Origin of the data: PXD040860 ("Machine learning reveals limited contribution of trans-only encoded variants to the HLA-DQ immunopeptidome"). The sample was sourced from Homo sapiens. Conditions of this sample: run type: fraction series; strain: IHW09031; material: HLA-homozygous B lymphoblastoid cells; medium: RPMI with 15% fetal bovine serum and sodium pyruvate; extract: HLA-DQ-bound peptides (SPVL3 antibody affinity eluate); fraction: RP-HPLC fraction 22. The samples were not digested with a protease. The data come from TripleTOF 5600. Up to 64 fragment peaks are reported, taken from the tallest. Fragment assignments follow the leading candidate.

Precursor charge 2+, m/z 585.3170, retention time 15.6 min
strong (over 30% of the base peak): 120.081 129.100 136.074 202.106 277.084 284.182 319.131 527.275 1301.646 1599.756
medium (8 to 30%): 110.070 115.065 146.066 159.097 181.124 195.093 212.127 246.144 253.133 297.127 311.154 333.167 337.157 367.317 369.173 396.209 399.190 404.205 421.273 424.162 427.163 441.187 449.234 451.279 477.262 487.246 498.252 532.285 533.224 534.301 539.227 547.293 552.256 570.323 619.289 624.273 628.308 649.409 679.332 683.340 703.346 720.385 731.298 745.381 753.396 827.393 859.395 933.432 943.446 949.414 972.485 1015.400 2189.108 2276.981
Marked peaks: -
Top hit: no reliable match
Precursor neutral mass: 1168.619 Da